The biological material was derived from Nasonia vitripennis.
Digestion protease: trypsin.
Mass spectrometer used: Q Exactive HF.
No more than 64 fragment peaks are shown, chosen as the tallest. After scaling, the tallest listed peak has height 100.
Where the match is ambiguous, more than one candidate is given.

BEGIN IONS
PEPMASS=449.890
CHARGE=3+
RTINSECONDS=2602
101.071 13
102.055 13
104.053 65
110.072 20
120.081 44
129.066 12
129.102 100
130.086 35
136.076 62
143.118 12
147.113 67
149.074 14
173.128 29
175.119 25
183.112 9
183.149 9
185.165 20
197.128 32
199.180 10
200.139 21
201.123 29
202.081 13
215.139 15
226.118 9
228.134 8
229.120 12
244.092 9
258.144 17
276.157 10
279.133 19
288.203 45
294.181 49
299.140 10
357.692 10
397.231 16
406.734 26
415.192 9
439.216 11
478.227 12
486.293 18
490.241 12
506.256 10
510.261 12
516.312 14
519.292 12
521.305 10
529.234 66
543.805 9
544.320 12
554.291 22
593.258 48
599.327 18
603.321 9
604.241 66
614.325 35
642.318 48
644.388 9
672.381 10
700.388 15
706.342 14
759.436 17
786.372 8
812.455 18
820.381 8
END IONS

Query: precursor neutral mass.
(m/z − 1.00728) × 3 = 1346.648 Da.

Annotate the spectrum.
y1	147.113
y2	276.157
y4	478.227
y5	593.258
y6	706.342
b3	415.192
b4	529.234
b5	642.318
y1-H2O	129.102
y1-NH3	130.086
y2-H2O	258.144
a5	614.325
imm E	102.055
imm M	104.053

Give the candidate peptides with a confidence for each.
REENLIDAMEK
Match probability: 99%
Lower-ranked matches: none

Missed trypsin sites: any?
Missed after R1; count 1.

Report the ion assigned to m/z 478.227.
m/z 478.227, ion y4, the last 4 residues (AMEK), charge 1+.

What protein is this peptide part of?
Microtubule-actin cross-linking factor 1 (A0A7M7Q4I4), residues 6768 to 6778.

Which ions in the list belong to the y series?
y1, y2, y4, y5 and y6.